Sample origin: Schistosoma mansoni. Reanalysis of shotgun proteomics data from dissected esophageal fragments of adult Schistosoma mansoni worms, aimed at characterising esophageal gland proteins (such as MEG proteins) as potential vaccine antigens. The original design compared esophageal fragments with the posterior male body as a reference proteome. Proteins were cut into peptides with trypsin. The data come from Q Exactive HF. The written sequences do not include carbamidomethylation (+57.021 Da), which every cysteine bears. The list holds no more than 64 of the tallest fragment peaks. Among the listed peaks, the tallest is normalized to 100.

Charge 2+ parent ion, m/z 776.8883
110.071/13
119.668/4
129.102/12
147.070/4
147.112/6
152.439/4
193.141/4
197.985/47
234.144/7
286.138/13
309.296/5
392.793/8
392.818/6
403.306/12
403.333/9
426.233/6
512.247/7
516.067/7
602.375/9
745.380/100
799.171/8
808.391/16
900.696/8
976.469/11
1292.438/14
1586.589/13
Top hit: LGDASVQHPASAANSK, probability 90%
Elemental formula: C64H105N21O24
Matched intensity: 49%
Measured neutral mass: 1551.762 Da
Residues the ladder does not order: L1-D3, A4-H8, P9-N14
Annotated peaks: 147.11 y(1), 234.14 y(2), 745.38 y(8), 286.14 b(3), 808.39 b(8), 129.10 y(1)-H2O, 512.25 PASAAN internal, 110.07 H immonium